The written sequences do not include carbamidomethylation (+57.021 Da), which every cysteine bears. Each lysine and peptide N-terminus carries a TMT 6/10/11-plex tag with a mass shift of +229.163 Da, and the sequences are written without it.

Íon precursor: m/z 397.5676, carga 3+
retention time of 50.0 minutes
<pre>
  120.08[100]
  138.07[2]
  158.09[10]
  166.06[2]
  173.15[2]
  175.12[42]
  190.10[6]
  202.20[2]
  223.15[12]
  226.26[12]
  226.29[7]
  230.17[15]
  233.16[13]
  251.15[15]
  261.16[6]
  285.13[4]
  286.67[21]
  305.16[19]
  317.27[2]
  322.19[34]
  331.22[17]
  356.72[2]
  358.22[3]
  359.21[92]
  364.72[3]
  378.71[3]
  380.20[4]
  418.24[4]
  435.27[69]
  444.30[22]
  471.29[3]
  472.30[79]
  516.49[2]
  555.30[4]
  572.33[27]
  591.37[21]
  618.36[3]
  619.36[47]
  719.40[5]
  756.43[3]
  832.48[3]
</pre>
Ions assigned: 175.12 is y1; 322.19 is y2; 435.27 is y3; 572.33 is y4; 286.67 is y4^2+; 719.40 is y5; 832.48 is y6; 359.21 is b1; 472.30 is b2; 619.36 is b3; 756.43 is b4; 378.71 is b4^2+; 158.09 is y1-NH3; 305.16 is y2-NH3; 418.24 is y3-NH3; 555.30 is y4-NH3; 331.22 is a1; 444.30 is a2; 591.37 is a3; 223.15 is HL-CO internal; 233.16 is LF-CO internal; 251.15 is HL internal; 261.16 is LF internal; 285.13 is FH internal; 120.08 is imm. F; 230.17 is intact tag
Best match: ELFHLFR
Certainty: 0.99
Chemical formula: C55[13C]4H88N13[15N]O12
Calculated mass: 1189.6811 Da
Matched intensity: 93%
Protein match: Protein MMS22-like (MMS22L, Q6ZRQ5)
Position in protein: 91-97
Neutral mass: 1189.681 Da

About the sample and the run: Sample source (organism): Homo sapiens. Conditions of this sample: strain: SaOS-2; material: osteosarcoma cells; tmt mix: MST4 overexpression and empty vector control, three replicates each. Digestion: trypsin. Instrument: Orbitrap Fusion (fragmentation by HCD).